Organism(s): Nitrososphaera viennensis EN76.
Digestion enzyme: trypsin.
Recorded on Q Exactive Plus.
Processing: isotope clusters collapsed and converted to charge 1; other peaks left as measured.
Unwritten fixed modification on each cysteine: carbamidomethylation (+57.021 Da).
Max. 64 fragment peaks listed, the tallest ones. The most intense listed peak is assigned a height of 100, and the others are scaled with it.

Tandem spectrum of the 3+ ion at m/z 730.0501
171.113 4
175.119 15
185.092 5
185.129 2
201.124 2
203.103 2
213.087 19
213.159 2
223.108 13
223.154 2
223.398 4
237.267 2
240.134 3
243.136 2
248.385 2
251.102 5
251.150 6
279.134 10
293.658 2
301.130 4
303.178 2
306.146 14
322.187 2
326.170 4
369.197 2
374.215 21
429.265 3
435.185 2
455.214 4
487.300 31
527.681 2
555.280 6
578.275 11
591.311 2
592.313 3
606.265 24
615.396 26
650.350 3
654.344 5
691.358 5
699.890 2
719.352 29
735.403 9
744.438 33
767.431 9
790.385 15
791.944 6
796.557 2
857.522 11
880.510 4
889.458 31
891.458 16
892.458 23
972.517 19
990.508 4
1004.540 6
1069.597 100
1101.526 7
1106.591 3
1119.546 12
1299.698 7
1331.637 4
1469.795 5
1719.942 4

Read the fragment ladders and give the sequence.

The 3+ precursor at m/z 730.0501 corresponds to a neutral mass of 2187.128 Da.

y series from the C-terminal end, starting value H2O + H+ (19.018):
y1 175.119: +156.101 = R
y2 303.178: +128.059 = Q
y3 374.215: +71.037 = A
y4 487.300: +113.085 = L/I
y5 615.396: +128.096 = K
y6 744.438: +129.042 = E
y7 857.522: +113.084 = L/I
y9 1069.597: +212.075 = a gap, perhaps D + P
y11 1299.698: +230.101 = a gap, perhaps E + T, or M + V
y13 1469.795: +170.097 = a gap, perhaps A + V, or G + L/I
y15 1719.942: +250.147 = a gap, perhaps H + L/I
Interval from the last y ion to the full peptide (MH+): 468.19 = unidentified residues

b-ion ladder, read starting at the N-terminus, from a single proton (1.007):
b 306.146: +305.139 = unidentified residues
b 606.265: +300.119 = a gap, perhaps H + Y, or N + W
b 719.352: +113.087 = L/I
b 790.385: +71.033 = A
b 889.458: +99.073 = V
b 990.508: +101.050 = T
b 1119.546: +129.038 = E
b 1331.637: +212.091 = a gap, perhaps D + P

Across the two ladders, b 306.146 to the complement of y 1719.942: 163.06 = Y
Across the two ladders, b 606.265 to the complement of y 1719.942: 137.06 = H

Reading, N- to C-terminus: [gap 305.139]YHLAVTE[gap 212.091]LEKLAQR (unresolved stretches are given as masses). L is written for L/I.

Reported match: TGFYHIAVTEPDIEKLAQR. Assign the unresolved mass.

- TGF: calculated 305.138, observed 305.139
- PD: calculated 212.080, observed 212.091
The peptide's calculated mass is 2187.132 Da.

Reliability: 99%
Peak labels:
mz,ion
171.113,int(AV)
175.119,y1+
185.092,int(PD-CO)
185.129,int(IA)
201.124,int(VT)
213.087,int(PD)
223.154,int(HI-CO)
243.136,int(IE)
251.150,int(HI)
301.130,int(YH)
303.178,y2+
306.146,b3+
322.187,int(HIA)
326.170,int(PDI)
374.215,y3+
429.265,y7++
455.214,int(EPDI)
487.300,y4+
578.275,a5+
591.311,y10-NH3++
606.265,b5+
615.396,y5+
650.350,y11++
691.358,a6+
699.890,y12++
719.352,b6+
735.403,y13++
744.438,y6+
790.385,b7+
791.944,y14++
857.522,y7+
889.458,b8+
990.508,b9+
1069.597,y9+
1119.546,b10+
1299.698,y11+
1331.637,b12+
1469.795,y13+
1719.942,y15+